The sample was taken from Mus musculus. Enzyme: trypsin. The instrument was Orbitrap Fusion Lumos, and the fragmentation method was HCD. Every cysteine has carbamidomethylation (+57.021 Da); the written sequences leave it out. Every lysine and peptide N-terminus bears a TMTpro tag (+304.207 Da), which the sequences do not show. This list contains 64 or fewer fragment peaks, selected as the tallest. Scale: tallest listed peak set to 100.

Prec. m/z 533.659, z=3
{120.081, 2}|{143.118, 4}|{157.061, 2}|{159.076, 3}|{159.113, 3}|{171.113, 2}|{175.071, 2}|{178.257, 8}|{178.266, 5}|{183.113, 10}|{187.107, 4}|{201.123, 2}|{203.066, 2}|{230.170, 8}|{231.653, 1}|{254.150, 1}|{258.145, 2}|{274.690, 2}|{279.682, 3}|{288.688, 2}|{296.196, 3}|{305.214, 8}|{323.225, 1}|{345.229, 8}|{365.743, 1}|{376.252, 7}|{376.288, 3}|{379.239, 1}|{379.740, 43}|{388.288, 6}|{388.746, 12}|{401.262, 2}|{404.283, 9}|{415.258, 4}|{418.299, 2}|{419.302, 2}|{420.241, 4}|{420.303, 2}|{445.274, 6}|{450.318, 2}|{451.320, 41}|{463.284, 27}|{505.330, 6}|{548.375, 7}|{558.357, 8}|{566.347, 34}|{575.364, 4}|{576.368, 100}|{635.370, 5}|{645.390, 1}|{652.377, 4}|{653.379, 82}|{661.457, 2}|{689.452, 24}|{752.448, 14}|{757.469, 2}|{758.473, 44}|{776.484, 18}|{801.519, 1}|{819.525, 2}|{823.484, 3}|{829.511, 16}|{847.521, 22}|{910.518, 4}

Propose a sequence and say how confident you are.
- ASLISAVSDK (0.99)

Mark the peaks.
143.118 internal AV-CO, 159.076 internal SA, 159.113 internal VS-CO, 171.113 internal AV, 175.071 internal SD-CO, 183.113 internal SL-H2O, 187.107 internal VS, 201.123 internal SL, 203.066 internal SD, 258.145 internal SAV, 305.214 tag ion, 376.252 b1, 445.274 b2-H2O, 451.320 y1, 463.284 b2, 548.375 a3, 558.357 b3-H2O, 566.347 y2, 576.368 b3, 635.370 y3-H2O, 653.379 y3, 661.457 a4, 689.452 b4, 752.448 y4, 758.473 b5-H2O, 776.484 b5, 819.525 a6, 823.484 y5, 829.511 b6-H2O, 847.521 b6, 910.518 y6